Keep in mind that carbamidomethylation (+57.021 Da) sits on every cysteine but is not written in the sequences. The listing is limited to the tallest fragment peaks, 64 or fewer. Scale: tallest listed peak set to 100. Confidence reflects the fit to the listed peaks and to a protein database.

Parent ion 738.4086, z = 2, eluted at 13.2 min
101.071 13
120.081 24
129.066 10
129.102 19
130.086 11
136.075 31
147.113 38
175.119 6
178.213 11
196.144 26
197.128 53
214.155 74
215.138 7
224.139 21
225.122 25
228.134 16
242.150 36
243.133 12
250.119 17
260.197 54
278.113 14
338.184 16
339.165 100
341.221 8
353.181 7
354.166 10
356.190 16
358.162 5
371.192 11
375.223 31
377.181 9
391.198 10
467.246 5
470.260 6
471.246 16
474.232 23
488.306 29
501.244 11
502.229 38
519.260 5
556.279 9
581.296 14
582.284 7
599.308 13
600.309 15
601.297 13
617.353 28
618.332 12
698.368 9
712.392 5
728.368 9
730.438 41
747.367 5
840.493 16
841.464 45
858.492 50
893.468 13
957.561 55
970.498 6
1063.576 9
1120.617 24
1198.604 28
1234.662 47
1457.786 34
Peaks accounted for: 101.071: a1, 129.102: y1-H2O, 130.086: y1-NH3, 136.075: Imm-Y, 147.113: y1, 214.155: a2, 215.138: internal LE-CO, 224.139: b2-H2O, 225.122: b2-NH3, 228.134: internal LN, 242.150: b2, 243.133: internal LE, 250.119: internal NY-CO, 260.197: y2, 278.113: internal NY, 338.184: b3-H2O, 339.165: b3-NH3, 341.221: internal VQL, 353.181: internal QLE-H2O, 356.190: b3, 358.162: internal EID, 371.192: internal QLE, 375.223: y3, 377.181: internal NYV, 391.198: internal LNY, 470.260: internal VQLE, 471.246: internal LEID, 488.306: y4, 501.244: b4-H2O, 502.229: b4-NH3, 519.260: b4, 600.309: b5-H2O, 601.297: b5-NH3, 617.353: y5, 618.332: b5, 728.368: b6-H2O, 730.438: y6, 840.493: y7-H2O, 841.464: b7-H2O, 858.492: y7, 957.561: y8, 970.498: b8-H2O, 1120.617: y9, 1198.604: b10-H2O, 1234.662: y10
Proposed sequence: QLNYVQLEIDIK (prob. 0.99)
PTMs: none
Molecular formula: C67H110N16O21
Monoisotopic mass: 1474.8031 Da
Explained intensity: 79%

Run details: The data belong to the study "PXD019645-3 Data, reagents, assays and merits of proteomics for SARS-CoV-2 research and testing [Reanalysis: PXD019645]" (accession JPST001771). Recorded for this sample: material: cells. The digesting enzyme was trypsin. For these measurements the instrument was Orbitrap Fusion Lumos.